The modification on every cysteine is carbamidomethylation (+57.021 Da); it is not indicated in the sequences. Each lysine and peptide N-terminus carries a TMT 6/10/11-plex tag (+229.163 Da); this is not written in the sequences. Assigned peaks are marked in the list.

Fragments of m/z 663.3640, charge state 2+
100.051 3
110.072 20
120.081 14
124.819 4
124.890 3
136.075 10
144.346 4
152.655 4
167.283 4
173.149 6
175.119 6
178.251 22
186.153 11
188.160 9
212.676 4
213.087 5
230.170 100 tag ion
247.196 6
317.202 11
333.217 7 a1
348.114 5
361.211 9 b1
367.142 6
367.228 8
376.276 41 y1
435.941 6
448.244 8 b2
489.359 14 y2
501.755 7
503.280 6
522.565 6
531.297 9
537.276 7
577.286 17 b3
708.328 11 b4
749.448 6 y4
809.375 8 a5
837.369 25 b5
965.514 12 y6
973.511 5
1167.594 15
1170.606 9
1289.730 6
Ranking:
#1 MSEMELK [99%]
Modified residues: only the fixed ones
Precursor error: -0.1 ppm
Explained intensity: 52%
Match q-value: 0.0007
Protein match: Protein PRRC2C (PRRC2C, Q9Y520)
Species: Homo sapiens
Neutral mass: 1324.713 Da

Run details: The sample was prepared from Homo sapiens. The sample: material: secretome (cell culture supernatant). The protease used was trypsin. Which instrument? Q Exactive.